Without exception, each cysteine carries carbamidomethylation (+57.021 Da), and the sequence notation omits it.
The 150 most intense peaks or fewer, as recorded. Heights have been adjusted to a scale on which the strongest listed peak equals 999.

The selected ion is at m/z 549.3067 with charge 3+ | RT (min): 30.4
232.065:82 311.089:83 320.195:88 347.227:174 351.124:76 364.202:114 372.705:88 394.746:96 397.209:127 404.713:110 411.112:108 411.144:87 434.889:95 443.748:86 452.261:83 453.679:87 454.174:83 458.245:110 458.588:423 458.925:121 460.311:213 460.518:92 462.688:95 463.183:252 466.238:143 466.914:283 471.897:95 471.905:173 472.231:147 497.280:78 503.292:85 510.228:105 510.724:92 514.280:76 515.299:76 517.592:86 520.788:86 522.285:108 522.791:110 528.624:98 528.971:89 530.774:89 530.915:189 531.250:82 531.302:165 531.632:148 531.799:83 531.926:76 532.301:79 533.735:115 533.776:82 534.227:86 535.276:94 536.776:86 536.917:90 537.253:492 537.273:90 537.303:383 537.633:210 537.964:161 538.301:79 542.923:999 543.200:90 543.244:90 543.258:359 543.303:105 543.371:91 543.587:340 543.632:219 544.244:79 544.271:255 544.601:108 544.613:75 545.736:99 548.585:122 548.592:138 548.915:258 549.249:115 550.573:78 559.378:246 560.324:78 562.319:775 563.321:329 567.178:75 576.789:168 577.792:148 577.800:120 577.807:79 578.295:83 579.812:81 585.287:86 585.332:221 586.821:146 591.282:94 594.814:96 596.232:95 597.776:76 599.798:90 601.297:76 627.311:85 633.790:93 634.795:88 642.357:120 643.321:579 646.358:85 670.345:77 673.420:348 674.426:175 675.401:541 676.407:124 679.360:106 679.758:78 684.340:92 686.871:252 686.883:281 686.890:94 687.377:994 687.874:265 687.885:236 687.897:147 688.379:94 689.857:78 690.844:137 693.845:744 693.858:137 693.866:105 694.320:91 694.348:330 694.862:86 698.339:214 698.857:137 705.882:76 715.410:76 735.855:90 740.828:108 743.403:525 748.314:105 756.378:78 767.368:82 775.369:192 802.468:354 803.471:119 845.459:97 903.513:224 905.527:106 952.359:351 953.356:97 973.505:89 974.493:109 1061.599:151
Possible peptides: {"KIGNTAGTTENVILSK": "99%"}
PTMs: none; Monoisotopic mass: 1644.9046 Da; Error: -3.9 ppm; Share of listed intensity explained: 19%; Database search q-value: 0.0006; From protein: ATP citrate synthase (NEF87_000072, A0ABY6HJT3); Location: 151-166; Species: Candidatus Lokiarchaeum; Specificity: one end was not made by the enzyme; Stretches of unproven order: K1-A6, L14-K16
Peak identities:
347.227  y3
443.748  y8-17^2+
452.261  y8^2+
460.311  y4
497.280  b5-17
522.285  y10-18^2+
522.791  y10-17^2+
531.302  y10^2+
531.799  y10^2+ iso1
532.301  y10^2+ iso2
535.276  b11-18^2+
543.303  precursor-18^3+
543.632  precursor-17^3+
544.271  b11^2+
559.378  y5
585.287  b12-17^2+
585.332  b6
642.357  b7
673.420  y6
674.426  y6 iso1
693.866  y14-18^2+
715.410  a8
743.403  b8
802.468  y7
803.471  y7 iso1
903.513  y8
973.505  b10
1061.599  y10

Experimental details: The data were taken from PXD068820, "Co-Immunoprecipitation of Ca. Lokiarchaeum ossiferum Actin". Biological source: Candidatus Lokiarchaeum ossiferum. Sample conditions: material: formaldehyde-crosslinked cell lysate; treatment: anti-Lokiactin antibody pull-down; extract: immunoprecipitation, on-bead digest. The digesting enzyme was trypsin. Note that the instrument was timsTOF HT.